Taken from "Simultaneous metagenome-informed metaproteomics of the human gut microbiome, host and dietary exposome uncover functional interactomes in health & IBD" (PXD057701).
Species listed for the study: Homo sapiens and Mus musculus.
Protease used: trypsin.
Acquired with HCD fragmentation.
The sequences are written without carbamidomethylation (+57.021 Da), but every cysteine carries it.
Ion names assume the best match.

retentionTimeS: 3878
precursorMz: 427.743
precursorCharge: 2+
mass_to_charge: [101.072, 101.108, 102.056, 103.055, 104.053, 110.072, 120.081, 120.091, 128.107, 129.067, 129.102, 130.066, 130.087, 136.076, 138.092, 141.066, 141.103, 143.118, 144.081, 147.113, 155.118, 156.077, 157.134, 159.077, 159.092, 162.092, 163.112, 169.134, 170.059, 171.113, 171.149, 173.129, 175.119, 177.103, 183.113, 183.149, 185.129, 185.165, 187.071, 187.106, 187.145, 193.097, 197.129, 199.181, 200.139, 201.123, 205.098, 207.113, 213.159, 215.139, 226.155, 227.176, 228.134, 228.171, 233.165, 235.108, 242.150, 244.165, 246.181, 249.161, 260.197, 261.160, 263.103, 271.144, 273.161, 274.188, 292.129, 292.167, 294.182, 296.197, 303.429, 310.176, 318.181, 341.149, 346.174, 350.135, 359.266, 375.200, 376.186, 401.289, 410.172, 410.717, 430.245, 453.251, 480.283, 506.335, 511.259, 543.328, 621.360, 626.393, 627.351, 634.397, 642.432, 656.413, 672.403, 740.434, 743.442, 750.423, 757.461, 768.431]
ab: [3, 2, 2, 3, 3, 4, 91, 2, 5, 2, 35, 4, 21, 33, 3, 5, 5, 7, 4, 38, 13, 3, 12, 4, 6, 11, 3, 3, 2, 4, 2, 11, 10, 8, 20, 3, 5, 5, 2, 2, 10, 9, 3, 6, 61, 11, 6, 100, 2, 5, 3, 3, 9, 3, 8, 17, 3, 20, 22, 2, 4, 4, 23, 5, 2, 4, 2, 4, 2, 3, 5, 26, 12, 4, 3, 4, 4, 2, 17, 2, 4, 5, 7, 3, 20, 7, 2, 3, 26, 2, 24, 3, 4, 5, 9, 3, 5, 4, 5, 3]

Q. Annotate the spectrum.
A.
147.11: y1
310.18: y2
480.28: y4
627.35: y5
740.43: y6
228.13: b2
375.20: b3
129.10: y1-18
130.09: y1-17
292.17: y2-18
200.14: a2
318.18: internal LFG
101.11: imm(K)
120.08: imm(F)
136.08: imm(Y)

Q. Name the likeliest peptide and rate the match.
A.
* NLFGLYK (prob. 95%)

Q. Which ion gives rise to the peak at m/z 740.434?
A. The ion y6 accounts for m/z 740.434: the last 6 residues (LFGLYK), charge 1+.

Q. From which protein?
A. Intelectin-1a (Itln1, O88310, Mus musculus), residues 182 to 188 (shared; other genes: 1).

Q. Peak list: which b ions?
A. b2 and b3.

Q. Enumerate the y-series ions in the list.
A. y1, y2, y4, y5 and y6.